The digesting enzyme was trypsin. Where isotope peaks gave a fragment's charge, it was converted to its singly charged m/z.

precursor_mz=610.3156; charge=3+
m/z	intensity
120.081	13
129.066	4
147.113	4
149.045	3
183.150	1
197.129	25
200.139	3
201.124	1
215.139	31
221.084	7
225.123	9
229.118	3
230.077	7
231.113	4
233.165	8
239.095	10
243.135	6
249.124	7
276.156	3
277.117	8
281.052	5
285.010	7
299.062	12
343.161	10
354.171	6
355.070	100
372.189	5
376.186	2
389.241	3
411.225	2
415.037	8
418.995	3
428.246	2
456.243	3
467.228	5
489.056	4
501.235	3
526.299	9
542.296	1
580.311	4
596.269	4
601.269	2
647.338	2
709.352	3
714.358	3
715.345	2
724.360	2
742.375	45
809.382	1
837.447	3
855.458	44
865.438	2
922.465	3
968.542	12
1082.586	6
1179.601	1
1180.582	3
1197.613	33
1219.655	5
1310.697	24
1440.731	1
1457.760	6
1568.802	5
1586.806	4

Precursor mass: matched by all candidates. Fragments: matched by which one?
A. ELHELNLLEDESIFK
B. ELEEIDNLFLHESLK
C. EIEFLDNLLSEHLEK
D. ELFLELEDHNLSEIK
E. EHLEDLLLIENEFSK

Select C (EIEFLDNLLSEHLEK).

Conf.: 99%
Matched peaks:
* 742.375 = y6+
* 855.458 = y7+
* 1197.613 = y10+
* 215.139 = a2+
* 1310.697 = y11+
* 120.081 = immonium F
* 968.542 = y8+
* 343.161 = int LDN
* 225.123 = b2-H2O+
* 526.299 = y4+
* 277.117 = int EF
* 230.077 = int DN
* 249.124 = int EF-CO
* 243.135 = b2+
* 1457.760 = y12+
* 1082.586 = y9+
* 467.228 = int LSEH
* 1568.802 = y13-H2O+
* 1586.806 = y13+
* 147.113 = y1+
* 276.156 = y2+
* 1180.582 = y10-NH3+
* 229.118 = int LD
* 837.447 = y7-H2O+
* 389.241 = y3+
* 501.235 = b4-H2O+
* 456.243 = int LDNL
* 376.186 = int FLD
* 647.338 = y11-NH3++
* 724.360 = y6-H2O+
* 1440.731 = y12-NH3+
* 1179.601 = y10-H2O+
* 201.124 = int LS